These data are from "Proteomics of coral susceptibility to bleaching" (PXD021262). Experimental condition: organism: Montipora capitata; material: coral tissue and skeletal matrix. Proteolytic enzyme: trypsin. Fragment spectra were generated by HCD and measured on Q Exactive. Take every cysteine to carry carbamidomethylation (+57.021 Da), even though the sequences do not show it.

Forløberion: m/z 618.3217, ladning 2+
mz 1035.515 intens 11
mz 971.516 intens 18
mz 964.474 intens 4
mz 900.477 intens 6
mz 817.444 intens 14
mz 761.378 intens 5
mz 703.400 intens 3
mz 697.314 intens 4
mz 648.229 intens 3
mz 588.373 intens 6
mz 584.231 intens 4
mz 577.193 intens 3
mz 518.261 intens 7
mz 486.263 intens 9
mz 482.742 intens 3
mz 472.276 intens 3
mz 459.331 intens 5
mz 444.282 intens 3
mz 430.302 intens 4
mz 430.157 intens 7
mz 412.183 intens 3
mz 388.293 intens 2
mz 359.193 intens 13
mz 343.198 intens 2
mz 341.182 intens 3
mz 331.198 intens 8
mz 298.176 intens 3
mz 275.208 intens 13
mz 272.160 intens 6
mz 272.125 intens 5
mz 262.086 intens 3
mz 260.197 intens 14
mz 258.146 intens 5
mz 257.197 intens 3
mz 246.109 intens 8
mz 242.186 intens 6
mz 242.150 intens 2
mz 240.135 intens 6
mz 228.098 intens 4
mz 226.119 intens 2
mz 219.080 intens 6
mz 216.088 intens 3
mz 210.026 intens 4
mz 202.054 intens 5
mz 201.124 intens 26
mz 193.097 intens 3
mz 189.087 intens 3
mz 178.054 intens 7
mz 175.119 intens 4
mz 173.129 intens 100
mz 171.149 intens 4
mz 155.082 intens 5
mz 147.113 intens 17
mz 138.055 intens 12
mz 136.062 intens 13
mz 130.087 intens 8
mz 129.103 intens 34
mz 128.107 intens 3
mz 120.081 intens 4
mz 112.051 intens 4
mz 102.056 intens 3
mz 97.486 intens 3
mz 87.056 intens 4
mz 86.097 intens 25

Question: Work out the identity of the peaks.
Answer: 147.113 = y(1) +K | 275.208 = y(2) +K | 388.293 = y(3) +I | 459.331 = y(4) +A | 588.373 = y(5) +E | 703.400 = y(6) +D | 817.444 = y(7) +N | 964.474 = y(8) +M(+15.99) | 482.742 = y(8)++ | 1035.515 = y(9) +A | 518.261 = y(9)++ | 201.124 = b(2) +SI | 272.160 = b(3) +A | 129.103 = y(1)-H2O | 130.087 = y(1)-NH3 | 257.197 = y(2)-H2O | 343.198 = y(6)-H2O++ | 900.477 = y(8)-CH4SO | 971.516 = y(9)-CH4SO | 486.263 = y(9)-CH4SO++ | 173.129 = a(2) | 219.080 = internal-AM(+15.99) | 242.186 = internal-IK | 262.086 = internal-M(+15.99)N | 430.157 = internal-NDEA | 86.097 = L/I immonium | 87.056 = N immonium | 102.056 = E immonium

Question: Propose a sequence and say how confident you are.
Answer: SIAM(+15.99)NDEAIKK 99%

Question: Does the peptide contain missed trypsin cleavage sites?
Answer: Yes, 1; the enzyme did not cut after K10.

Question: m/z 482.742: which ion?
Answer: At m/z 482.742 the ion is y(8)++, which denotes the last 8 residues (MNDEAIKK), charge 2+.

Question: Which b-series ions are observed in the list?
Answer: b2 and b3.

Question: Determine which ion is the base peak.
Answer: At m/z 173.129 the ion is a(2), which denotes the first 2 residues (SI), charge 1+, minus CO.